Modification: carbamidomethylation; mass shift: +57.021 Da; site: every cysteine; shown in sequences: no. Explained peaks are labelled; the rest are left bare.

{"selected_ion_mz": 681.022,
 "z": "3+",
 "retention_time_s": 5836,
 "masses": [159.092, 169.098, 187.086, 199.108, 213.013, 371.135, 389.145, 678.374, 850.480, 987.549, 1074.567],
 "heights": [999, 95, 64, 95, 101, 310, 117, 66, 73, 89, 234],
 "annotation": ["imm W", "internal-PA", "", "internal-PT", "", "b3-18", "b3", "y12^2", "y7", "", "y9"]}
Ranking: {"DSWVPTPALSHAILTYNR": "90%"}
Formula: C93H141N25O27; Monoisotopic mass: 2040.0429 Da; Intensity explained: 89%; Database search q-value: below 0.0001; Residues whose order the peaks leave open: D1-W3, V4-T6, P7-L9, S10-H11, A12-R18

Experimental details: The sample was obtained from Microbacterium sp. Shotgun proteomics of the bacterium Microbacterium sp. Viu2A exposed to 10 µM uranyl nitrate versus an unexposed control. Cells were sampled 30 min, 4 h and 24 h after exposure, and proteins were identified against a database derived from the strain's complete genome. Sample details: strain: Viu2A. The sample was digested using trypsin. Instrument | Q Exactive HF.